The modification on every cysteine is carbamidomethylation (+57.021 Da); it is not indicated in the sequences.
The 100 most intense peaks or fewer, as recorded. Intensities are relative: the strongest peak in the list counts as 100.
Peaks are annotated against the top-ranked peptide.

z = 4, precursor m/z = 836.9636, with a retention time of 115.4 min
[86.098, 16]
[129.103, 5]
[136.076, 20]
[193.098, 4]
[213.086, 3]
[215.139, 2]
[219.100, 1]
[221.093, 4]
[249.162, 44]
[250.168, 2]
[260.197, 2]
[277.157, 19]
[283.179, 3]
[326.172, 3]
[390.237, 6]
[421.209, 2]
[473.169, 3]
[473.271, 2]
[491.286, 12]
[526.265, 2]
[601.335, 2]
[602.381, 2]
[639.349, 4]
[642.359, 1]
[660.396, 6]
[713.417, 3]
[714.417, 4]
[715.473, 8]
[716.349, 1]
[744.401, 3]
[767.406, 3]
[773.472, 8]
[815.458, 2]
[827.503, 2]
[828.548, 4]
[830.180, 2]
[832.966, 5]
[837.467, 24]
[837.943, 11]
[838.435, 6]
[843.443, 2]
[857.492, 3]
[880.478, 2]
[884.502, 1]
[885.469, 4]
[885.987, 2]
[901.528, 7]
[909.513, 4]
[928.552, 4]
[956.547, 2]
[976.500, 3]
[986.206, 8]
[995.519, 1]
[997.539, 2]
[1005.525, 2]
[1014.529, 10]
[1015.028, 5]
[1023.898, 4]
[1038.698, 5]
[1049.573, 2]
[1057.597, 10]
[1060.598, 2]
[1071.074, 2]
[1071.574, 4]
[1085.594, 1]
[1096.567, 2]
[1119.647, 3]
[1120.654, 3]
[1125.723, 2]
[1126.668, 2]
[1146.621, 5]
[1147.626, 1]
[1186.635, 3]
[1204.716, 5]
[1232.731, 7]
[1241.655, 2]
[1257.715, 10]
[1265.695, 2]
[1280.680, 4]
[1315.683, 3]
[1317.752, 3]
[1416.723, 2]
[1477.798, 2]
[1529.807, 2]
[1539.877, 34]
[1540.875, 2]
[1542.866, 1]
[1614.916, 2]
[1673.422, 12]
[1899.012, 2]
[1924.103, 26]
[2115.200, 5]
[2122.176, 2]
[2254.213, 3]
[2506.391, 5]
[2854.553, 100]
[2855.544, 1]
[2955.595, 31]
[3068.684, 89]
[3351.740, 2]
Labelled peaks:
y(2)+	260.20
y(6)+	660.40
y(7)+	773.47
y(8)+	901.53
y(12)+	1257.72
y(15)+	1539.88
y(17)++	885.47
y(18)+	1899.01
y(19)++	1014.53
y(20)++	1071.07
y(21)+	2254.21
y(26)+	2854.55
y(27)+	2955.60
y(28)+	3068.68
b(2)+	277.16
b(3)+	390.24
b(4)+	491.29
b(10)+	1204.72
y(1)-H2O+	129.10
y(8)-NH3+	884.50
y(19)-H2O++	1005.53
b(4)-H2O+	473.27
b(27)-H2O++	1477.80
a(2)+	249.16
int PD	213.09
int LT	215.14
int PGK	283.18
int PDI	326.17
int PGKGGE	526.27
int PDIFK	601.34
int PDIFKL	714.42
imm. L/I	86.10
imm. Y	136.08
y(19)++ iso1	1015.03
y(20)++ iso1	1071.57
y(15)+ iso1	1540.88
y(26)+ iso1	2855.54
Best match: YILTPDIFKLIEETEPGKGGEIQITDALLK - confident
Mods: none
Formula: C154H250N34O48
Theoretical neutral mass: 3343.8167 Da
Matched intensity: 65%
Observed mass: 3343.825 Da

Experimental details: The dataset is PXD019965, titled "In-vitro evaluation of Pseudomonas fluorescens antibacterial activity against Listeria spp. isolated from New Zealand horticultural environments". The material is from Pseudomonas fluorescens. Conditions of this sample: material: cells; medium: BHI broth; time: 24 h growth; extract: whole-cell lysate, tryptic digest. Protein digestion was performed with trypsin. Acquisition was done on TripleTOF 6600.